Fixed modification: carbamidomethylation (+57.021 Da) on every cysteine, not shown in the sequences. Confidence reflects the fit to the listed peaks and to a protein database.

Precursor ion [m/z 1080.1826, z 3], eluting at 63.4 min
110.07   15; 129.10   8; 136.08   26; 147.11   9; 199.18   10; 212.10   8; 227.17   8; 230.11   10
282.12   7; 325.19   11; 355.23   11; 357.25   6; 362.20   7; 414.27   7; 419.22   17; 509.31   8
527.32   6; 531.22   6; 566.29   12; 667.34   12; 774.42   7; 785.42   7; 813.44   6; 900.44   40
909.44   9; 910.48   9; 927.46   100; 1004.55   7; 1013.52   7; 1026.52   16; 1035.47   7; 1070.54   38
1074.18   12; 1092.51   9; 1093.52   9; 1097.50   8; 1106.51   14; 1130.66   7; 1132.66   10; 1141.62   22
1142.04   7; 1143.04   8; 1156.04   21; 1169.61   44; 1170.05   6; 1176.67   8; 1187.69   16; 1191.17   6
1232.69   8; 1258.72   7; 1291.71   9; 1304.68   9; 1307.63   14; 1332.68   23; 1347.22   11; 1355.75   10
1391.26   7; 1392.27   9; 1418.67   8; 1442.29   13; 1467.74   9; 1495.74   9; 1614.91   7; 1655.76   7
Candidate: ISRVEAEDVGVYYCAN(+0.98)LQELPYTFGGGTK as its M+1 isotope [about even, 40%] or ISRVEAEDVGVYYCAN(+0.98)LQ(+0.98)ELPYTFGGGTK [less likely, 35%] or ISRVEAEDVGVYYCANLQ(+0.98)ELPYTFGGGTK as its M+1 isotope [less likely, 10%]
Deamidation and a 13C precursor both add about 1 Da.
Interpreted peaks (best match): 927.46 [y9]; 900.44 [b8]; 136.08 [immonium Y]; 1156.04 [b20++]; 419.22 [y5]; 566.29 [y6]; 667.34 [y7]; 1074.18 [prec-NH3+++]; 909.44 [y9-H2O]; 147.11 [y1]; 129.10 [y1-H2O]; 362.20 [y4]; 785.42 [b7]

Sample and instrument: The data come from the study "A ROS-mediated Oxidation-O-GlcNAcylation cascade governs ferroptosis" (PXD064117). This sample is of Homo sapiens origin. The study examines how ferroptosis-induced reactive oxygen species oxidise and activate O-GlcNAc transferase (OGT), which O-GlcNAcylates FOXK2 to drive SLC7A11 transcription and ferroptosis resistance in hepatocellular carcinoma. Immunoprecipitated FOXK2 and gel-purified OGT were digested and analysed by LC-MS/MS to map O-GlcNAcylation and oxidation sites. Recorded for this sample: material: immunoprecipitated FOXK2 protein; extract: FOXK2 immunoprecipitation, S-Trap digest. Enzymatic digestion was performed using trypsin. Spectra were recorded on Orbitrap Fusion Lumos using HCD fragmentation.